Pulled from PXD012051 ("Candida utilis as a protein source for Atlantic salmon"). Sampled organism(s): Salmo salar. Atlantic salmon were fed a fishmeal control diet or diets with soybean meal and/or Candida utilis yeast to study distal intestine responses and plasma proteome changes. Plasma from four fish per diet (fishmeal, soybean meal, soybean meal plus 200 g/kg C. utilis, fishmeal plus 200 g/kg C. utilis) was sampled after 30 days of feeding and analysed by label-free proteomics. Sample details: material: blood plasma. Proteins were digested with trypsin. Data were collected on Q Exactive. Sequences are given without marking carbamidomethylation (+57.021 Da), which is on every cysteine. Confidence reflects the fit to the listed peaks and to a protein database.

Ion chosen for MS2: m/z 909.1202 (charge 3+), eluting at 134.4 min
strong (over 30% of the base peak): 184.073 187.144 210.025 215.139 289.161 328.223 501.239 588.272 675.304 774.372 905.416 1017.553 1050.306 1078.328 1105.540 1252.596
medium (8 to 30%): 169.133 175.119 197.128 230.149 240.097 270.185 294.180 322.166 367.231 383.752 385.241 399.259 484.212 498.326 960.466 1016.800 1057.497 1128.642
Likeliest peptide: TLLAVGGWNFGTQQFSIMVSSPDNR
Estimated confidence: 99%
Other possibilities: nothing close
Modified residues: none | Molecular formula: C121H185N33O37S | Calculated mass: 2724.3330 Da | Backbone bonds with an ion: 13 of 24 | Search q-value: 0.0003 | From protein: chitinase (LOC106577510, A0A1S3N6L1) | Position in protein: 92-116 | Organism: Salmo salar | Order taken from the database: T1-L2, W8-Q14, F15-I17, P22-D23
Identified fragments: y1+ 175.119, a2+ 187.144, b2-H2O+ 197.128, b2+ 215.139, y2+ 289.161, b3+ 328.223, b4+ 399.259, y4-NH3+ 484.212, b5+ 498.326, y4+ 501.239, y5+ 588.272, y6+ 675.304, y7+ 774.372, y8+ 905.416, y18++ 1057.497, y11+ 1252.596